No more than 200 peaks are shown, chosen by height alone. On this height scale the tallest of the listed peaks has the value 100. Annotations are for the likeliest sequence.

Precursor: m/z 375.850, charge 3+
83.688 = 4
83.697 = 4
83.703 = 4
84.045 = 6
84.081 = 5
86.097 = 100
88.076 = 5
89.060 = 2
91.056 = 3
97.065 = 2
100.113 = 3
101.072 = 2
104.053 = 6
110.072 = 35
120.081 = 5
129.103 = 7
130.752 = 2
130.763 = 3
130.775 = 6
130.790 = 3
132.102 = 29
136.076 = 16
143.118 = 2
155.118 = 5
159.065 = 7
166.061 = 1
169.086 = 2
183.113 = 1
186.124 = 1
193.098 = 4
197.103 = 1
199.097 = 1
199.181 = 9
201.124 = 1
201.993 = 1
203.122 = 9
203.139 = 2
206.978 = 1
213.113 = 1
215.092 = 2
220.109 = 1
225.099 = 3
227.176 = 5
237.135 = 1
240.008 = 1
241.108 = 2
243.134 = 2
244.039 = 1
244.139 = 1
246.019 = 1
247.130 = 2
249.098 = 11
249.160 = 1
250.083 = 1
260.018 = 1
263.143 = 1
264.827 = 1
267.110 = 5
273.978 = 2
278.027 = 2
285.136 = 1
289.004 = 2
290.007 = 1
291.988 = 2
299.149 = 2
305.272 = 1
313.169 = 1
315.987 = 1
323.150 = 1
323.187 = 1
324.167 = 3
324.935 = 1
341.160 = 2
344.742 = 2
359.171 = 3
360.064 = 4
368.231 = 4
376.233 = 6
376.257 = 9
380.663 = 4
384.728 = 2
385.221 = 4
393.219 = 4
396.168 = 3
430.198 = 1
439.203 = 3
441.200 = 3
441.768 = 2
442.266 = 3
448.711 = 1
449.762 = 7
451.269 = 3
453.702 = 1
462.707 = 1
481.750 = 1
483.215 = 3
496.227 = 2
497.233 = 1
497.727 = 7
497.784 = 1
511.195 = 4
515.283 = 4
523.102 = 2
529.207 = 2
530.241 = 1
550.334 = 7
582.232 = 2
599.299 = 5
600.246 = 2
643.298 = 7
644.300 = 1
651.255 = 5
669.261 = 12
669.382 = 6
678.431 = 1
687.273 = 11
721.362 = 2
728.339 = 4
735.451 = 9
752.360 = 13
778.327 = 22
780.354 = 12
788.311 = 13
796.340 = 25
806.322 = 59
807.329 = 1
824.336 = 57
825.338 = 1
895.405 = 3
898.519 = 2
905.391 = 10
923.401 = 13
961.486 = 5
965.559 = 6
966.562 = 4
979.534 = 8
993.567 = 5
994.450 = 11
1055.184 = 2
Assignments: 132.102 = y1 | 203.139 = y2 | 267.110 = b2 | 529.207 = b4 | 600.246 = b5 | 687.273 = b6 | 824.336 = b7 | 923.401 = b8 | 994.450 = b9 | 497.727 = b9^2 | 249.098 = b2-H2O | 396.168 = b3-H2O | 511.195 = b4-H2O | 582.232 = b5-H2O | 669.261 = b6-H2O | 806.322 = b7-H2O | 905.391 = b8-H2O | 796.340 = a7 | 895.405 = a8 | 197.103 = int. SH-CO | 225.099 = int. SH | 237.135 = int. HV | 285.136 = int. HF | 324.167 = int. SHV | 84.045 = Imm-E-H2O | 86.097 = Imm-L/I | 110.072 = Imm-H | 120.081 = Imm-F | 807.329 = b7-H2O M+1 | 825.338 = b7 M+1
Match: EHFDASHVAL
Assignment confidence: 0.99
PTMs: none; Chemical formula: C50H72N14O16; Observed mass: 1124.528 Da

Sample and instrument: The biological source of the sample is Homo sapiens. Sample conditions: material: lung tumor tissue; clinical group: non-small cell lung carcinoma; extract: MHC class I immunoprecipitation (W6/32), eluted peptides. Was there a digestion step? No, the peptides were measured without protease treatment. Acquired on orbitrap.